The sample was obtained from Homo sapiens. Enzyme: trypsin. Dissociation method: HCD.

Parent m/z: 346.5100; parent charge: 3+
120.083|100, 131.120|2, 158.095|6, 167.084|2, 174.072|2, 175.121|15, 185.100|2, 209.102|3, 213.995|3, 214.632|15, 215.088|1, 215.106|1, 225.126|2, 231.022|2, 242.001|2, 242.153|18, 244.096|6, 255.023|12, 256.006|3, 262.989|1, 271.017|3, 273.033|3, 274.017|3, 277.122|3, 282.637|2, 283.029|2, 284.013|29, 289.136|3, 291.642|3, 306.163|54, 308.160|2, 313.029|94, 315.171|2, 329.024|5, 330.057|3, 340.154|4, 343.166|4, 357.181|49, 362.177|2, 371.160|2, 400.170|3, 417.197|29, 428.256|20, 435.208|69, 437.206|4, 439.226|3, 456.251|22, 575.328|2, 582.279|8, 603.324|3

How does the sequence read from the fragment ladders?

The precursor ion (m/z 346.5100, charge 3+) has a neutral mass of 1036.508 Da.

The y series is read from the C-terminus and starts from water plus a proton (19.018):
y1 175.121: +156.103 = R
y2 306.163: +131.042 = M
y3 435.208: +129.045 = E
y4 582.279: +147.071 = F
Last y -> MH+ (whole peptide): 455.24 = an unresolved gap

Reading from the N-terminal end, the b series starts at a proton (1.007):
b2 242.153: +241.146 = possibly L/I + Q
b3 357.181: +115.028 = D
b4 456.251: +99.070 = V
b5 603.324: +147.073 = F
Remaining mass between the last b ion and MH+ - H2O: 416.18 = an unresolved gap

Combined: {241.146}DVFEMR. These steps give only the mass of each gap.

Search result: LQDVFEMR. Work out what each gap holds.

241.146 = LQ (calculated 241.143)
Whole peptide: calculated 1036.501 Da, measured 1036.508.

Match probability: 0.99
Fragment ions:
120.083 imm. F
158.095 y1-NH3
175.121 y1
209.102 y3-H2O²⁺
215.106 int(DV)
225.126 b2-NH3
242.153 b2
244.096 int(QD)
277.122 int(FE)
282.637 y4-H2O²⁺
289.136 y2-NH3
291.642 y4²⁺
306.163 y2
340.154 b3-NH3
343.166 int(QDV)
357.181 b3
362.177 int(DVF)
417.197 y3-H2O
428.256 a4
435.208 y3
439.226 b4-NH3
456.251 b4
575.328 a5
582.279 y4
603.324 b5